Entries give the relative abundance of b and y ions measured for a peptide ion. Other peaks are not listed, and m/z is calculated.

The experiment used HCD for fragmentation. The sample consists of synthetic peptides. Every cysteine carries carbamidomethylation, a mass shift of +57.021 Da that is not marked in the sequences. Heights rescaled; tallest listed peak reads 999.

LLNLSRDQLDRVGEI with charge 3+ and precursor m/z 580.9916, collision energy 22
132.102=17 y1
227.175=164 b2
341.218=47 b3
349.221=4 b6^2
401.227=3 y7^2
406.735=2 b7^2
454.302=15 b4
470.764=13 b8^2
527.306=5 b9^2
573.336=6 y5
584.820=2 b10^2
600.820=17 y10^2
644.336=151 y11^2
662.870=5 b11^2
688.362=19 y6
700.878=121 y12^2
712.404=9 b12^2
740.915=6 b13^2
757.900=999 y13^2
801.446=13 y7
805.436=65 b14^2
814.442=136 y14^2
929.505=2 y8
940.521=4 b8

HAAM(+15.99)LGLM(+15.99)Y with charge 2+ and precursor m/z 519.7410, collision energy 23
182.081=302 y1
209.103=16 b2
280.140=13 b3
299.144=107 b6^2
329.117=485 y2
355.686=363 b7^2
427.176=64 b4
429.204=874 b8^2
442.201=48 y3
499.222=39 y4
540.260=110 b5
597.281=236 b6
612.306=37 y5
710.365=999 b7
759.342=5 y6
857.401=431 b8

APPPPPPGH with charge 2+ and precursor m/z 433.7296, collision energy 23
156.077=999 y1
169.097=326 b2
301.158=219 y6^2
349.685=689 y7^2
398.211=386 y8^2
601.309=447 y6
698.362=919 y7

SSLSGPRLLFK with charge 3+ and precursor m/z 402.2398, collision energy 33
147.113=775 y1
175.071=385 b2
288.155=30 b3
294.181=477 y2
387.255=89 y6^2
407.265=77 y3
415.766=273 y7^2
459.282=999 y8^2
515.824=406 y9^2
520.349=47 y4
559.340=174 y10^2
773.503=157 y6
830.525=370 y7
917.557=910 y8

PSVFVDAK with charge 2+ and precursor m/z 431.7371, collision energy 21
147.113=2 y1
185.092=2 b2
218.150=6 y2
284.160=1 b3
333.177=2 y3
432.245=999 y4
579.314=2 y5
645.324=3 b6
678.382=3 y6
765.414=4 y7

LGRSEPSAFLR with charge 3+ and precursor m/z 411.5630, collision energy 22
171.113=6 b2
175.119=75 y1
218.139=144 y3^2
253.658=108 y4^2
272.148=220 b5^2
288.203=299 y2
320.674=520 b6^2
327.214=11 b3
345.700=890 y6^2
364.190=441 b7^2
399.709=239 b8^2
414.246=26 b4
435.271=999 y3
473.243=33 b9^2
506.309=930 y4
531.788=25 y9^2
543.289=953 b5
560.299=480 y10^2
593.341=602 y5
640.341=9 b6
690.393=221 y6
727.373=170 b7
798.410=138 b8

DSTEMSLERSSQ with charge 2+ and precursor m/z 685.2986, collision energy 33
147.076=410 y1
203.066=140 b2
234.108=121 y2
304.114=72 b3
321.140=35 y3
360.188=6 y6^2
403.704=6 y7^2
433.157=167 b4
477.242=306 y4
533.745=4 y9^2
564.197=24 b5
584.269=4 y10^2
606.284=405 y5
651.229=10 b6
719.368=346 y6
806.400=999 y7
937.441=620 y8
1049.457=65 b9
1066.483=207 y9
1136.489=17 b10
1167.531=44 y10
1223.521=27 b11